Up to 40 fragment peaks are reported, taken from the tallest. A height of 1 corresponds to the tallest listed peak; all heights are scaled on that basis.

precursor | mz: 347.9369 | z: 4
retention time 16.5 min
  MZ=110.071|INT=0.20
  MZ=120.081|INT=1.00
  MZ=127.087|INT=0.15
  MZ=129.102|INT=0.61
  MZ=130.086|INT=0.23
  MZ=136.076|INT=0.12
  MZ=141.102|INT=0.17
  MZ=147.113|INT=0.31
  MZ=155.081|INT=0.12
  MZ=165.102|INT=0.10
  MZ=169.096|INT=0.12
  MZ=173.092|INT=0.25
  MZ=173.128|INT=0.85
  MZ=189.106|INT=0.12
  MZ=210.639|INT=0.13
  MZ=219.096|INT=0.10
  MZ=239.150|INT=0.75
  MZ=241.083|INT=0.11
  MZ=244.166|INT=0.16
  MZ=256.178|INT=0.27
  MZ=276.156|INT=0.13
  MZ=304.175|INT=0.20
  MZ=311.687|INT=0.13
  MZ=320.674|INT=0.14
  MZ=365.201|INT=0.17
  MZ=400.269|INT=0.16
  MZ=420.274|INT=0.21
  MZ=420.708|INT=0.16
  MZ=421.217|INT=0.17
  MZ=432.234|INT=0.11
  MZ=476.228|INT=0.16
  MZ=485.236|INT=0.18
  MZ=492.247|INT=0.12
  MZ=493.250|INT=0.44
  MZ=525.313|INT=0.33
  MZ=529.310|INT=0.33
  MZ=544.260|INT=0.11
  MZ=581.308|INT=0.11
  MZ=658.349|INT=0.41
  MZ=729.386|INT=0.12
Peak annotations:
120.081: b(2)-NH3++
129.102: y(1)-H2O+
130.086: y(1)-NH3+
147.113: y(1)+
239.150: b(2)-NH3+
244.166: y(2)+
256.178: b(2)+
304.175: RF internal
320.674: y(5)-H2O++
365.201: y(6)++
400.269: y(3)+
432.234: RFQ internal
485.236: y(8)-NH3++
529.310: y(4)+
658.349: y(5)+
729.386: y(6)+
Sequences that fit:
- VRFQEAEERPK (99%)
Chemical formula: C60H97N19O19 | Error: -1.7 ppm | Share of listed intensity explained: 53% | Order not shown by the fragments: V1-R2, F3-E5

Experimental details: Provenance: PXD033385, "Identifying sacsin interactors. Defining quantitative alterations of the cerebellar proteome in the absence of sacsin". Species listed for the study: Homo sapiens and Mus musculus. Recorded for this sample: strain: C57BL/6; material: cerebellum; genotype: wild type; extract: whole tissue lysate (8 M urea); method: Orbitrap Exploris 480. The peptides come from proteins digested with trypsin. The fragments were produced by HCD.